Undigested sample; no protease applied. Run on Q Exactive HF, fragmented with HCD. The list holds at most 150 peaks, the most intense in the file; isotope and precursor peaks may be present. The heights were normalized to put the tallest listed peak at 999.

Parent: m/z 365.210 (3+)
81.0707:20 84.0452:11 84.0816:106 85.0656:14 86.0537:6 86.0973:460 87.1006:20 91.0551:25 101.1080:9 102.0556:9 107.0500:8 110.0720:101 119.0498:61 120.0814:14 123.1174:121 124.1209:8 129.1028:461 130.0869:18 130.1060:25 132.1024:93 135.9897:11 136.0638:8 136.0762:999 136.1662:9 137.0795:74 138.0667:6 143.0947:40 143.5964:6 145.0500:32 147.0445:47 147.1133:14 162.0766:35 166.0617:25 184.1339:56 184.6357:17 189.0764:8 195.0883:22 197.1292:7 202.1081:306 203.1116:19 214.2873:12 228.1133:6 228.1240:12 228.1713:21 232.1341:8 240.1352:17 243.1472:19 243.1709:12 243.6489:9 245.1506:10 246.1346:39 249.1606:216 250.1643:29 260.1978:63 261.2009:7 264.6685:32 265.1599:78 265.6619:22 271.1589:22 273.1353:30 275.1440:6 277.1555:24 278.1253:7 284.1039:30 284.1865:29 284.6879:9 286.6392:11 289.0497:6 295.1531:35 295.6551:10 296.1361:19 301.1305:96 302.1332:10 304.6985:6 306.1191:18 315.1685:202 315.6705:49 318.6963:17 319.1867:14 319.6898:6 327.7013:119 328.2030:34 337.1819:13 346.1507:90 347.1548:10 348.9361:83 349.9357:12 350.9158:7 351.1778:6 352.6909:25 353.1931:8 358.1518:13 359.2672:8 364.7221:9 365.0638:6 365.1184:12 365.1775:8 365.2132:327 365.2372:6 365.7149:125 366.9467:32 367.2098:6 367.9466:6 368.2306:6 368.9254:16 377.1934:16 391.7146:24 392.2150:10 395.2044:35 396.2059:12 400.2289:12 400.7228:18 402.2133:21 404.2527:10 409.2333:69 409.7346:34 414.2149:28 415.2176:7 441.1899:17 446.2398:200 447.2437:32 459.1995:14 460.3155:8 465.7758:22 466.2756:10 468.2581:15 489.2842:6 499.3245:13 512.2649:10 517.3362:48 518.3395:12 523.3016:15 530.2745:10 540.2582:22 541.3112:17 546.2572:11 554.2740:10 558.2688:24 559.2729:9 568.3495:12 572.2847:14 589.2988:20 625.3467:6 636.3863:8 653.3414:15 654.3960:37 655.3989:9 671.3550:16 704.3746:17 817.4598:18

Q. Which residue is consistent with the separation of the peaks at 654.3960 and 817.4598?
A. The match is tyrosine (Y): gap 163.0638, residue mass 163.0633.

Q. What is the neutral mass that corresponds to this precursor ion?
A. Applying (m/z − 1.00728) × 3 yields 1092.608 Da.

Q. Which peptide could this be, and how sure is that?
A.
1. YIYHGTVKL [0.99]

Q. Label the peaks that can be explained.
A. 136.0762 -> imm. Y, 86.0973 -> imm. L/I, 249.1606 -> a2, 327.7013 -> y6++, 84.0816 -> imm. K-NH3, 110.0720 -> imm. H, 301.1305 -> int YH, 132.1024 -> y1, 137.0795 -> imm. Y isotope, 409.2333 -> y7++, 260.1978 -> y2, 517.3362 -> y5, 654.3960 -> y6, 395.2044 -> int HGTV, 328.2030 -> y6++ isotope, 409.7346 -> y7++ isotope, 273.1353 -> int YH-CO, 250.1643 -> a2 isotope, 414.2149 -> int IYH, 277.1555 -> b2, 195.0883 -> int HG, 465.7758 -> y8++, 228.1713 -> int VK, 87.1006 -> imm. L/I isotope, 296.1361 -> int HGT, 400.7228 -> y7-NH3++, 817.4598 -> y7, 318.6963 -> y6-H2O++, 319.1867 -> y6-NH3++, 459.1995 -> int YHGT, 358.1518 -> int YHG, 499.3245 -> y5-H2O, 400.2289 -> y7-H2O++, 243.1709 -> y2-NH3, 518.3395 -> y5 isotope, 396.2059 -> int HGTV isotope, 302.1332 -> int YH isotope, 466.2756 -> y8++ isotope, 101.1080 -> imm. K, 655.3989 -> y6 isotope, 460.3155 -> y4, 636.3863 -> y6-H2O, 359.2672 -> y3, 415.2176 -> int IYH isotope, 261.2009 -> y2 isotope, 278.1253 -> int HGT-H2O, 319.6898 -> y6-NH3++ isotope

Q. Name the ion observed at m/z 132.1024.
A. Ion y1 is the peak at m/z 132.1024: the last residue (L), charge 1+.

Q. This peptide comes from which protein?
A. Kelch repeat and BTB domain-containing protein 4 (KBTBD4, Q9NVX7), residues 118 to 126.

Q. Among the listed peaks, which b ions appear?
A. b2.